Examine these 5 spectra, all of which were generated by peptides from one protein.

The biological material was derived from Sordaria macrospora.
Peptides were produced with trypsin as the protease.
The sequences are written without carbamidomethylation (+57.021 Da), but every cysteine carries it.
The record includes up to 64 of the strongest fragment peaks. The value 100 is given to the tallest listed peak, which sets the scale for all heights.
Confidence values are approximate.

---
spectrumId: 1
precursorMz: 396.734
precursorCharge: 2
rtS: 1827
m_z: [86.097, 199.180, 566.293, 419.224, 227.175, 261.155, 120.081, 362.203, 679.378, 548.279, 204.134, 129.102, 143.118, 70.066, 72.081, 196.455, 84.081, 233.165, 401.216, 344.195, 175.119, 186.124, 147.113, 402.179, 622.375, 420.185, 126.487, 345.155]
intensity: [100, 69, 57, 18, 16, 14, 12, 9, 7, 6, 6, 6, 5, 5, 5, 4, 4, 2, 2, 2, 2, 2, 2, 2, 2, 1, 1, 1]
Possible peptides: {"LLFGTGGK": "99%"}
Interpreted peaks: {"y1 +K": 147.113, "y2 +G": 204.134, "y3 +G": 261.155, "y4 +T": 362.203, "y5 +G": 419.224, "y6 +F": 566.293, "y7 +L": 679.378, "b2 +LL": 227.175, "y1-18": 129.102, "y2-18": 186.124, "y4-18": 344.195, "y5-18": 401.216, "y6-18": 548.279, "a2": 199.180, "K-17 immonium": 84.081, "L/I immonium": 86.097, "F immonium": 120.081}

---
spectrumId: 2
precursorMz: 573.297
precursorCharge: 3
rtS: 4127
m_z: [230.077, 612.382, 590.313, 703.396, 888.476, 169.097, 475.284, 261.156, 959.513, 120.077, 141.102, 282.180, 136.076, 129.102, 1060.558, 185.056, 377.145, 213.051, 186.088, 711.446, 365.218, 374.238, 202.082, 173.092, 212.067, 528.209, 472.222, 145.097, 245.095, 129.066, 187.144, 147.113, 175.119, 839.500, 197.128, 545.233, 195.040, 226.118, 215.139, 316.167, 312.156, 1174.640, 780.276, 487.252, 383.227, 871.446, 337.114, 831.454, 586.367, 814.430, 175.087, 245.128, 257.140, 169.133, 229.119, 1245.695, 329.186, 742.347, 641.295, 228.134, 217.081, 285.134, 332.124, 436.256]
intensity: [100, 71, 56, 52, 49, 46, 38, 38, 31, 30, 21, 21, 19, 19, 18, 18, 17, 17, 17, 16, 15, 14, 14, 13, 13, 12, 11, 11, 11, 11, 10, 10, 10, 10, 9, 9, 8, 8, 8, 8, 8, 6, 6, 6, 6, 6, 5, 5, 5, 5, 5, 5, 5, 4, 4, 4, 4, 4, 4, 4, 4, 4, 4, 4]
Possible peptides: {"DNFPAITAGQLDTLNK": "99%"}
Interpreted peaks: {"y1 +K": 147.113, "y2 +N": 261.156, "y3 +L": 374.238, "y4 +T": 475.284, "y5 +D": 590.313, "y6 +L": 703.396, "y7 +Q": 831.454, "y8 +G": 888.476, "y9 +A": 959.513, "y10 +T": 1060.558, "b2 +DN": 230.077, "b3 +F": 377.145, "b5 +PA": 545.233, "y1-18": 129.102, "y7-17": 814.430, "y8-17": 871.446, "b2-18": 212.067, "b2-17": 213.051, "b5-17": 528.209, "b6-17": 641.295, "a2": 202.082, "int AG": 129.066, "int PA-28": 141.102, "int TA-28": 145.097, "int PA": 169.097, "int TA": 173.092, "int GQ": 186.088, "int IT-28": 187.144, "int IT-18": 197.128, "int IT": 215.139, "int DT": 217.081, "int LN": 228.134, "int LD": 229.119, "int FP": 245.128, "int PAI": 282.180, "int FPA": 316.167, "int PAIT": 383.227}

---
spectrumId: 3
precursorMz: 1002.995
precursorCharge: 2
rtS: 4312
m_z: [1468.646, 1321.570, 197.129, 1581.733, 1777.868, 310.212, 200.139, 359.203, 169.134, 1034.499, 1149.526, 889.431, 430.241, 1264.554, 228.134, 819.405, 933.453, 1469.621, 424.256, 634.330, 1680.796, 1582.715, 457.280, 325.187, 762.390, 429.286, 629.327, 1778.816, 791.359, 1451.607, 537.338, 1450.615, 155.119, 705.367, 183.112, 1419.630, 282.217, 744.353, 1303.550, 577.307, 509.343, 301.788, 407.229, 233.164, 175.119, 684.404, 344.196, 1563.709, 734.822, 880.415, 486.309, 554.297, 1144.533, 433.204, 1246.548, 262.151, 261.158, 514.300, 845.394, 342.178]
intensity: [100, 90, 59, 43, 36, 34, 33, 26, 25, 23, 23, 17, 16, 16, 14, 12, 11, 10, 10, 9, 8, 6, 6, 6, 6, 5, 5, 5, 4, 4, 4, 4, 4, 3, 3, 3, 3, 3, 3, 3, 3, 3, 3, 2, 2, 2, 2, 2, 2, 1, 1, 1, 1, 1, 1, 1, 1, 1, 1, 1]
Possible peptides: {"NIPVIFGDDTNGGAGFAPSR": "99%"}
Interpreted peaks: {"y1 +R": 175.119, "y2 +S": 262.151, "y3 +P": 359.203, "y4 +A": 430.241, "y5 +F": 577.307, "y6 +G": 634.330, "y7 +A": 705.367, "y8 +G": 762.390, "y9 +G": 819.405, "y10 +N": 933.453, "y11 +T": 1034.499, "y12 +D": 1149.526, "y13 +D": 1264.554, "y14 +G": 1321.570, "y15 +F": 1468.646, "y15^2+": 734.822, "y16 +I": 1581.733, "y16^2+": 791.359, "y17 +V": 1680.796, "y18^2+ +P": 889.431, "b2 +NI": 228.134, "b3 +P": 325.187, "b4 +V": 424.256, "b5 +I": 537.338, "b6 +F": 684.404, "y3-17": 342.178, "y13-18": 1246.548, "y15-17": 1451.607, "y16-18": 1563.709, "y18-18^2+": 880.415, "b4-17": 407.229, "a2": 200.139, "a5": 509.343, "int PV-28": 169.134, "int PV": 197.129, "int IF-28": 233.164, "int IF": 261.158, "int IPV": 310.212, "int IFGD": 433.204, "int PVIF": 457.280, "int PVIFG": 514.300, "int PVIFGD": 629.327}

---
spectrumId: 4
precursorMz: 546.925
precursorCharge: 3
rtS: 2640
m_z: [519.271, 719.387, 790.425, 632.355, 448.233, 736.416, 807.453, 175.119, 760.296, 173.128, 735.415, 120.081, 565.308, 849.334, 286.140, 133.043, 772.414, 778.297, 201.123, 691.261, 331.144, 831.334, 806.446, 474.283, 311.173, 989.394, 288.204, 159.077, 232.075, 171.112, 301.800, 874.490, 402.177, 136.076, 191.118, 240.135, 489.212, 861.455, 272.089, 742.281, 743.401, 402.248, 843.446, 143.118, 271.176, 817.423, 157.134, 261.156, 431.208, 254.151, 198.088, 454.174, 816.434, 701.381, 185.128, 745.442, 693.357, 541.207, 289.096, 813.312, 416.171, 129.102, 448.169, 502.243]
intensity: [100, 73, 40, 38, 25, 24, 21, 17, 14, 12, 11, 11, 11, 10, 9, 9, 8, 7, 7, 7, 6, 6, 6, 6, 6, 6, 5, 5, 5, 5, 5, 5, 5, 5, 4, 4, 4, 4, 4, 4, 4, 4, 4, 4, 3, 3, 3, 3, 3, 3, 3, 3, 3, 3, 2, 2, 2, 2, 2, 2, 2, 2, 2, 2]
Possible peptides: {"LGCASSDSAASLACLR": "99%"}
Interpreted peaks: {"y1 +R": 175.119, "y2 +L": 288.204, "y3 +C": 448.233, "y4 +A": 519.271, "y5 +L": 632.355, "y6 +S": 719.387, "y7 +A": 790.425, "y8 +A": 861.455, "b2 +LG": 171.112, "b3 +C": 331.144, "b4 +A": 402.177, "b5 +S": 489.212, "b7 +SD": 691.261, "b8 +S": 778.297, "b9 +A": 849.334, "y2-17": 271.176, "y3-17": 431.208, "y4-17": 502.243, "y6-18": 701.381, "y7-18": 772.414, "y8-18": 843.446, "b8-18": 760.296, "b9-18": 831.334, "b11-18": 989.394, "a2": 143.118, "int LA-28": 157.134, "int AS": 159.077, "int SL-28": 173.128, "int LA": 185.128, "int SL": 201.123, "int CA": 232.075, "int GCA": 289.096, "C(cam) immonium": 133.043}
Probably mixed in: GDIAGIYGAVR, charge 2, m/z 546.30; its peaks: b3 286.140, y4 402.248, y5 565.308, y7 735.415, y8 806.446

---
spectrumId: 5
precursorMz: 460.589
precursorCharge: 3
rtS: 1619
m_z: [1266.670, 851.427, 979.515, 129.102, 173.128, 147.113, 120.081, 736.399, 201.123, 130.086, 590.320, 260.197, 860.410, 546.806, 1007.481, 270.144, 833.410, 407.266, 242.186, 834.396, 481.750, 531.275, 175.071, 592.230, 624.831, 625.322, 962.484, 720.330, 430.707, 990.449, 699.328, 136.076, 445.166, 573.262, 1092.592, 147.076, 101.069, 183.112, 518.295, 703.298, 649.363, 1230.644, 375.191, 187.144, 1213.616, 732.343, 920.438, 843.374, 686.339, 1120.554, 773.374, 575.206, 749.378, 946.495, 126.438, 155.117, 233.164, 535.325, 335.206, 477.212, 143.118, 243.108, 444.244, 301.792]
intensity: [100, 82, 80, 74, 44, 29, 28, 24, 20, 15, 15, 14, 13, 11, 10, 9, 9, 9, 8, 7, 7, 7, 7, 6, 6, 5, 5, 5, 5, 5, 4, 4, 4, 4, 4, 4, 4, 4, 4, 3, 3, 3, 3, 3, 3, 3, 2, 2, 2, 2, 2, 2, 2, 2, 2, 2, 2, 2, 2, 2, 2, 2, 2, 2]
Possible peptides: {"ISSLKDSNQFIK": "99%"}
Interpreted peaks: {"y1 +K": 147.113, "y2 +I": 260.197, "y3 +F": 407.266, "y4 +Q": 535.325, "y5 +N": 649.363, "y6 +S": 736.399, "y7 +D": 851.427, "y8 +K": 979.515, "y9^2+ +L": 546.806, "y10^2+ +S": 590.320, "y11 +S": 1266.670, "b2 +IS": 201.123, "b10": 1120.554, "y1-18": 129.102, "y1-17": 130.086, "y2-18": 242.186, "y4-17": 518.295, "y7-18": 833.410, "y7-17": 834.396, "y8-17": 962.484, "y8-17^2+": 481.750, "y11-18^2+": 624.831, "y11-17^2+": 625.322, "b2-18": 183.112, "b3-18": 270.144, "a2": 173.128, "int SS-28": 147.076, "int SS": 175.071, "int NQ": 243.108, "int SLKD": 444.244, "int DSNQ": 445.166, "int SNQF": 477.212, "Q immonium": 101.069, "F immonium": 120.081}

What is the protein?
Carboxylic ester hydrolase (SMACR_01444, A0A8S8ZVR4).

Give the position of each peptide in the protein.
LGCASSDSAASLACLR (256-271), NIPVIFGDDTNGGAGFAPSR (323-342), ISSLKDSNQFIK (343-354), DNFPAITAGQLDTLNK (355-370), LLFGTGGK (521-528).

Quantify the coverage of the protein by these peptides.
In residues: 72 of 556, or 13%.